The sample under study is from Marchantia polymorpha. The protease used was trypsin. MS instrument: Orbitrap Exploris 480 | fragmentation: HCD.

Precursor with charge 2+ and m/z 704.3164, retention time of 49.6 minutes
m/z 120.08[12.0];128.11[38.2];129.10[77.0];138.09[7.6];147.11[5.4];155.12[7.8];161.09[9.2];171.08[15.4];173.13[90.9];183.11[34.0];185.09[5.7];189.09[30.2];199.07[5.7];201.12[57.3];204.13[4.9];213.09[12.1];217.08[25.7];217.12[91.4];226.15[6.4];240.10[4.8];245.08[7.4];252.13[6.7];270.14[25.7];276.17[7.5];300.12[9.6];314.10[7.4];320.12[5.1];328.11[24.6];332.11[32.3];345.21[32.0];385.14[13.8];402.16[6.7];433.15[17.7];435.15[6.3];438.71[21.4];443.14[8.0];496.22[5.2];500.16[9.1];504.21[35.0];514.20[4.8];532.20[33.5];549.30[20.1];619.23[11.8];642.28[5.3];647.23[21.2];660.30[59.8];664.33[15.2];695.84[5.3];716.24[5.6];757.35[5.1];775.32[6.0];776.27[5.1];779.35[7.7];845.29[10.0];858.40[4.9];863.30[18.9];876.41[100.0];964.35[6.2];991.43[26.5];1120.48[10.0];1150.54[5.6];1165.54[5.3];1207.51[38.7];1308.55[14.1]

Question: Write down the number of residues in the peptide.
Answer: Its length is 13 residues.

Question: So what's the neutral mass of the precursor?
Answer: 1406.618 Da, obtained as 2 × (m/z − 1.00728).

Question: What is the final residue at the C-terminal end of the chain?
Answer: The residue is threonine (T).

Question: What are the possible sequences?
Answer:
- VTSEDPDDGFKPT	0.99

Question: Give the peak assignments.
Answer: y2 +PT at 217.12; y3 +K at 345.21; y5 +GF at 549.30; y6 +D at 664.33; y7 +D at 779.35; y8 +P at 876.41; y8(2+) at 438.71; y9 +D at 991.43; y9(2+) at 496.22; y10 +E at 1120.48; y11 +S at 1207.51; y12 +T at 1308.55; b2 +VT at 201.12; y8-H2O at 858.40; b2-H2O at 183.11; b3-H2O at 270.14; a2 at 173.13; int. TS-CO at 161.09; int. TS-H2O at 171.08; int. DP-CO at 185.09; int. TS at 189.09; int. SE-H2O at 199.07; int. DP at 213.09; int. SE at 217.08; int. KP at 226.15; int. ED at 245.08; int. FK at 276.17; int. SED-H2O at 314.10; int. DGF at 320.12; int. DPD at 328.11; int. SED at 332.11; int. PDDG at 385.14; int. TSED at 433.15; int. DDGF at 435.15; int. DPDD at 443.14; int. PDDGF at 532.20; int. PDDGFK at 660.30; imm F at 120.08

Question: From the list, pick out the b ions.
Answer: b2.

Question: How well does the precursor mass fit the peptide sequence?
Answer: Theory gives m/z 704.3174; the error is then -1.4 ppm.

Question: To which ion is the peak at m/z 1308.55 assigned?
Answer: For m/z 1308.55, the assignment is y12: the last 12 residues (TSEDPDDGFKPT), charge 1+.

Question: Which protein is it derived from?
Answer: Uncharacterized protein (AXG93_399s1250, A0A176WL04), residues 432 to 444.